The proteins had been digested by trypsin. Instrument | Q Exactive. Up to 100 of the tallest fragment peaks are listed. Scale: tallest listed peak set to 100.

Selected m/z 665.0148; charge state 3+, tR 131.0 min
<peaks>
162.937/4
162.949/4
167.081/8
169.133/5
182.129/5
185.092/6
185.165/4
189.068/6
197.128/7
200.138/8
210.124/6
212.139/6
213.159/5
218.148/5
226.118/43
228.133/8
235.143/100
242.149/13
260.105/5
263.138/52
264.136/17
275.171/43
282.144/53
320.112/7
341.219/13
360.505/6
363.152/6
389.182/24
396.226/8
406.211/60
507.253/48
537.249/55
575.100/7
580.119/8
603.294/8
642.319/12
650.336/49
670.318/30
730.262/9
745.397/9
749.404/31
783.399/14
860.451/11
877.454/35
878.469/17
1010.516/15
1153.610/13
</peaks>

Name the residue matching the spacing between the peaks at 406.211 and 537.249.
They sit 131.038 apart, and that matches methionine (M) (residue mass 131.040).

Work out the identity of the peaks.
218.148 y2, 275.171 y3, 406.211 y4, 537.249 y5, 650.336 y6, 749.404 y7, 877.454 y8, 1153.610 y10, 263.138 b2, 200.138 y2-18, 389.182 y4-17, 235.143 a2, 167.081 internal PS-18, 185.092 internal PS, 185.165 internal VI-28, 189.068 internal MG, 213.159 internal VI, 226.118 internal PQ, 228.133 internal QV, 242.149 internal LQ, 260.105 internal MGA, 264.136 internal PPS-18, 282.144 internal PPS, 320.112 internal MMG, 341.219 internal LQV, 507.253 internal PPSPQ, 670.318 internal PPSPQY

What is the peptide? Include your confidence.
VYAPPSPQYLQVIMMGAK (high)

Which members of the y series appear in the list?
y2, y3, y4, y5, y6, y7, y8 and y10.

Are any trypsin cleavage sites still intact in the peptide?
No.

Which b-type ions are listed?
b2.

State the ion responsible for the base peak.
The ion at m/z 235.143 is a2, corresponding to the first 2 residues (VY), charge 1+, minus CO.